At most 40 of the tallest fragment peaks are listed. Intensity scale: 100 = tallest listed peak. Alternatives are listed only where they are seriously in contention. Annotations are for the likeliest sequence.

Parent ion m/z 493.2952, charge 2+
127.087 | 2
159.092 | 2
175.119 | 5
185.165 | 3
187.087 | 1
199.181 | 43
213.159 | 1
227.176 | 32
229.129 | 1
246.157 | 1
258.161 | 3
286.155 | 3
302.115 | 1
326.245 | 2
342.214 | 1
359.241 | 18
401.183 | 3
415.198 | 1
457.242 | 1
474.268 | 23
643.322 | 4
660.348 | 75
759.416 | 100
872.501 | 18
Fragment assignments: 175.119 = y1+; 246.157 = y2+; 359.241 = y3+; 474.268 = y4+; 660.348 = y5+; 759.416 = y6+; 872.501 = y7+; 227.176 = b2+; 326.245 = b3+; 229.129 = y2-NH3+; 342.214 = y3-NH3+; 457.242 = y4-NH3+; 643.322 = y5-NH3+; 199.181 = a2+; 185.165 = internal-LV-CO; 213.159 = internal-LV; 258.161 = internal-VW-CO; 286.155 = internal-VW; 302.115 = internal-WD; 401.183 = internal-VWD; 415.198 = internal-WDL; 159.092 = immonium W
Leading candidate: LLVWDLAR - 99%
Calculated mass: 984.5757 Da; Error: +0.2 ppm; Backbone bonds with an ion: 7 of 7; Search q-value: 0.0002; Protein's organism: Trichoplusia ni; Neutral mass: 984.576 Da

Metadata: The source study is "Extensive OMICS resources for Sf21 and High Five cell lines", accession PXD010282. Species in the dataset: Spodoptera frugiperda and Trichoplusia ni. Recorded for this sample: strain: High Five; material: cells; extract: tryptic peptides, high pH reversed-phase prefractionated; method: MaxQuant Andromeda peak list, HCD FTMS. Cleavage enzyme: trypsin. The software merged each recognised isotope cluster into one peak at charge 1.